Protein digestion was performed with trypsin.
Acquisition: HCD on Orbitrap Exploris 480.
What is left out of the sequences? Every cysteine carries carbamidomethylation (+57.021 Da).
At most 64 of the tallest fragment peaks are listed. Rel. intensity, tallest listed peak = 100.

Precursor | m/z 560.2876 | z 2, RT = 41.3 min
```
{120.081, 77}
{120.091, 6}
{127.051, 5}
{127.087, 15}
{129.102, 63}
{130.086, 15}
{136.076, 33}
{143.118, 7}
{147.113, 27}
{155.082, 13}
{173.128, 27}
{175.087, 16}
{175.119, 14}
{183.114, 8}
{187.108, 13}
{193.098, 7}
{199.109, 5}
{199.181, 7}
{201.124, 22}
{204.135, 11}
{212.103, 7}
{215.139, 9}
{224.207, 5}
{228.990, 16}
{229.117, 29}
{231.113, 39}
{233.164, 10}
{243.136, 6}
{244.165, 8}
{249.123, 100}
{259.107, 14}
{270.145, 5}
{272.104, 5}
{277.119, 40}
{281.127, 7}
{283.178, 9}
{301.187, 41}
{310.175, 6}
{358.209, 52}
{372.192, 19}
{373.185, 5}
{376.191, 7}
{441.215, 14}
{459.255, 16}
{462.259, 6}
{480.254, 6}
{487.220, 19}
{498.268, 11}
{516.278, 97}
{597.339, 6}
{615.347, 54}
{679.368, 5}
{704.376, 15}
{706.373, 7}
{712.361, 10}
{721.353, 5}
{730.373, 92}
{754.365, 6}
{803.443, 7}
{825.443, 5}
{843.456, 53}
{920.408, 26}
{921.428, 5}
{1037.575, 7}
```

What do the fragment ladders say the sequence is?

The precursor at m/z 560.2876 with charge 2+ has a neutral mass of 1118.561 Da.

The y ions, taken from the C-terminus, build up from water plus a proton (19.018):
y1 147.113: +128.095 = K
y2 204.135: +57.022 = G
y3 301.187: +97.052 = P
y4 358.209: +57.022 = G
y5 459.255: +101.046 = T
y6 516.278: +57.023 = G
y7 615.347: +99.069 = V
y8 730.373: +115.026 = D
y9 843.456: +113.083 = L/I
Whole peptide (MH+) minus the last y ion: 276.11 = a gap (could be E + F, in either order)

So far the sequence reads <gap 276.11>LDVGTGPGK, with masses in place of the unread parts. Each L may be isoleucine.

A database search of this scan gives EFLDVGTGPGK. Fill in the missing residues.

276.11: EF, 276.111 by calculation
Calculated mass 1118.561 Da; observed 1118.561 Da.

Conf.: near certain
Ions assigned: 249.123 -> a2, 516.278 -> y6, 730.373 -> y8, 120.081 -> Imm-F, 129.102 -> y1-H2O, 615.347 -> y7, 843.456 -> y9, 358.209 -> y4, 301.187 -> y3, 277.119 -> b2, 229.117 -> internal LD, 147.113 -> y1, 201.124 -> internal LD-CO, 372.192 -> b3-H2O, 487.220 -> b4-H2O, 459.255 -> y5, 130.086 -> y1-NH3, 127.087 -> internal GP-CO, 259.107 -> b2-H2O, 187.108 -> y2-NH3, 155.082 -> internal GP, 498.268 -> y6-H2O, 204.135 -> y2, 712.361 -> y8-H2O, 283.178 -> y3-H2O, 212.103 -> internal GPG, 597.339 -> y7-H2O, 825.443 -> y9-H2O